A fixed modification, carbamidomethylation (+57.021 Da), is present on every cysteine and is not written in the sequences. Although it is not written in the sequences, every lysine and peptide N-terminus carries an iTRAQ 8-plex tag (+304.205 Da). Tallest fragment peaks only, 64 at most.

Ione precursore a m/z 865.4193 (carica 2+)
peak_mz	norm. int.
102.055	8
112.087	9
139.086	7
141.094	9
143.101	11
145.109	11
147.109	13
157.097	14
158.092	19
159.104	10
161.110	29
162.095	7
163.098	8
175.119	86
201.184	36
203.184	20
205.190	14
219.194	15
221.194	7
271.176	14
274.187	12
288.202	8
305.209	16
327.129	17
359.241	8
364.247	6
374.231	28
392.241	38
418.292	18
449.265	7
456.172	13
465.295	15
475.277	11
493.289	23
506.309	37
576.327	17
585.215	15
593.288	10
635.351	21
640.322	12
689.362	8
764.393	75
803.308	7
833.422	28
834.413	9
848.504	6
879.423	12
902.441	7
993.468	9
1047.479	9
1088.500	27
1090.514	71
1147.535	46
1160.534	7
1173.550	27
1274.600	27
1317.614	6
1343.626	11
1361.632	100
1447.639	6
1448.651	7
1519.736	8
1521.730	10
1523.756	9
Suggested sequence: STM[Oxidation]PNDEEFALR
Confidence: 99%
Calculated monoisotopic mass: 1728.8296 Da; Precursor error: -3.2 ppm; Bonds covered: 11 of 11; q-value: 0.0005; Residues whose order the peaks leave open: none
Annotated peaks:
102.06: imm. E
112.09: imm. R-NH3
158.09: y1-NH3
175.12: y1
271.18: y2-NH3
288.20: y2
327.13: internal-PND
359.24: y3
364.25: a1
392.24: b1
456.17: internal-PNDE
465.30: a2
475.28: b2-H2O
493.29: b2
506.31: y4
576.33: b3-CH4SO
585.22: internal-PNDEE
635.35: y5
640.32: b3
764.39: y6
833.42: b5-H2O
879.42: y7
993.47: y8
1090.51: y9
1160.53: b8-CH4SO
1173.55: y10-CH4SO
1274.60: y11-CH4SO

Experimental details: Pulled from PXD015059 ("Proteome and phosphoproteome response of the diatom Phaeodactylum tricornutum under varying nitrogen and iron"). The sample derives from Phaeodactylum tricornutum. Cleaved with trypsin. The spectra were recorded on LTQ Orbitrap Velos.